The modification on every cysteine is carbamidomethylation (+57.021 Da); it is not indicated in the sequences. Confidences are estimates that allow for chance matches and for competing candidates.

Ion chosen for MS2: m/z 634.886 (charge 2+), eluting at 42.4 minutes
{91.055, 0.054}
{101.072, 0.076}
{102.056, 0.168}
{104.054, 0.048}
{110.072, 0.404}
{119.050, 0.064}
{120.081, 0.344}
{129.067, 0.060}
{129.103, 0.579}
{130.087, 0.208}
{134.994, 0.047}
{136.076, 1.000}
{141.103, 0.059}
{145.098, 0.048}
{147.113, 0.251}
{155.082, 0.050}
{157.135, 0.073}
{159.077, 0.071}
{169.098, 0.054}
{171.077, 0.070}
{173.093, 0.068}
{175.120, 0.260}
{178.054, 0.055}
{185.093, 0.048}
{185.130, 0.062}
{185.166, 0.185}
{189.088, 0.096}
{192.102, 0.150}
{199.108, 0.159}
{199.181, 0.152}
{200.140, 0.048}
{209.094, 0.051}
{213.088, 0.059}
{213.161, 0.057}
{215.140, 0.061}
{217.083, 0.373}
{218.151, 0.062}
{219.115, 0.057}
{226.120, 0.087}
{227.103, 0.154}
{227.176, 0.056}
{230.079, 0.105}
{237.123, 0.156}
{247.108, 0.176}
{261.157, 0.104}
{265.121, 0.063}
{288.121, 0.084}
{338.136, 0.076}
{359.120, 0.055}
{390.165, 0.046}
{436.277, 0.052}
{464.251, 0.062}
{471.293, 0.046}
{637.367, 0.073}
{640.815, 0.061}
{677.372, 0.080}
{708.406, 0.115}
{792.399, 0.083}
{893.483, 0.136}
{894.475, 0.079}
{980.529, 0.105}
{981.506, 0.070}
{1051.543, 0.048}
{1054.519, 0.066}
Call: LLNKLESPLNK, probability 90%
Mods: none | Monoisotopic mass: 1267.7500 Da | Intensity explained: 20% | Bonds covered: 4 of 10 | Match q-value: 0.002 | Taxon: Kuenenia stuttgartiensis | Residues the ladder does not order: N3-S7, P8-L9
Fragment matches:
{91.055, 0.054} = n/a
{101.072, 0.076} = n/a
{102.056, 0.168} = E immonium
{104.054, 0.048} = n/a
{110.072, 0.404} = n/a
{119.050, 0.064} = n/a
{120.081, 0.344} = n/a
{129.067, 0.060} = n/a
{129.103, 0.579} = y1-H2O
{130.087, 0.208} = y1-NH3
{134.994, 0.047} = n/a
{136.076, 1.000} = n/a
{141.103, 0.059} = n/a
{145.098, 0.048} = n/a
{147.113, 0.251} = y1
{155.082, 0.050} = n/a
{157.135, 0.073} = n/a
{159.077, 0.071} = n/a
{169.098, 0.054} = n/a
{171.077, 0.070} = n/a
{173.093, 0.068} = n/a
{175.120, 0.260} = n/a
{178.054, 0.055} = n/a
{185.093, 0.048} = n/a
{185.130, 0.062} = n/a
{185.166, 0.185} = n/a
{189.088, 0.096} = n/a
{192.102, 0.150} = n/a
{199.108, 0.159} = n/a
{199.181, 0.152} = a2
{200.140, 0.048} = n/a
{209.094, 0.051} = n/a
{213.088, 0.059} = n/a
{213.161, 0.057} = n/a
{215.140, 0.061} = n/a
{217.083, 0.373} = n/a
{218.151, 0.062} = n/a
{219.115, 0.057} = n/a
{226.120, 0.087} = n/a
{227.103, 0.154} = n/a
{227.176, 0.056} = b2
{230.079, 0.105} = n/a
{237.123, 0.156} = n/a
{247.108, 0.176} = n/a
{261.157, 0.104} = y2
{265.121, 0.063} = n/a
{288.121, 0.084} = n/a
{338.136, 0.076} = n/a
{359.120, 0.055} = n/a
{390.165, 0.046} = n/a
{436.277, 0.052} = n/a
{464.251, 0.062} = n/a
{471.293, 0.046} = y4
{637.367, 0.073} = n/a
{640.815, 0.061} = n/a
{677.372, 0.080} = n/a
{708.406, 0.115} = n/a
{792.399, 0.083} = n/a
{893.483, 0.136} = n/a
{894.475, 0.079} = n/a
{980.529, 0.105} = n/a
{981.506, 0.070} = n/a
{1051.543, 0.048} = n/a
{1054.519, 0.066} = n/a
Apparently also in the isolation window: TDASGQATFTIR, charge 2, m/z 634.32; its peaks: y1 175.120, b2 217.083, b3 288.121, y5 637.367, y6 708.406, y8 893.483

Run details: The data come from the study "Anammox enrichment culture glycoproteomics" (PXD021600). Species in the dataset: Candidatus Kuenenia stuttgartensis and Candidatus Brocadia sapporoensis. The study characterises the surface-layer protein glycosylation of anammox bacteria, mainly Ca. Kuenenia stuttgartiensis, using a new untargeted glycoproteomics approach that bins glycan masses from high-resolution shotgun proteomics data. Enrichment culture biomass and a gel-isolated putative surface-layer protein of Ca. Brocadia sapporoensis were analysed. Experimental condition: material: enrichment culture biomass. Proteins were cut into peptides with trypsin. Measured on Q Exactive (HCD).